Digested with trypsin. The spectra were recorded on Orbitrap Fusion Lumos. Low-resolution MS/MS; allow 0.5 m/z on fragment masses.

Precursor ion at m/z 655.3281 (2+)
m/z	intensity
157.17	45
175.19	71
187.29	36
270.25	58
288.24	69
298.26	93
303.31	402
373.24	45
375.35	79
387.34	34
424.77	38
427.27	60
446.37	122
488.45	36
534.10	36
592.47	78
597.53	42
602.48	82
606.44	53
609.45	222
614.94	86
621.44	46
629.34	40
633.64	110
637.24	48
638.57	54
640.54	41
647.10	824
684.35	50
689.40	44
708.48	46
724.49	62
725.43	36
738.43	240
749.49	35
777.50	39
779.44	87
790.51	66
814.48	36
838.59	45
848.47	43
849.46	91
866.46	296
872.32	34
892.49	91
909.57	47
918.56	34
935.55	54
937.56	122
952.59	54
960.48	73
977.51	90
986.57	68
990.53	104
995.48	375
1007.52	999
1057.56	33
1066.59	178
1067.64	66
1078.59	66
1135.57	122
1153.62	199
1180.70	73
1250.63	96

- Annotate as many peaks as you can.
  y1 175.19
y3 303.31
y6 602.48
y7 689.40
y8 790.51
y9 937.56
y10 1066.59
y11 1153.62
b3 373.24
b5 621.44
b6 708.48
b7 779.44
b8 892.49
b9 1007.52
b10 1078.59
b11 1135.57
y1-H2O 157.17
b9-NH3 990.53
y10 isotope 1067.64

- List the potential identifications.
  RSEFTSALDAGR
Reliability: confident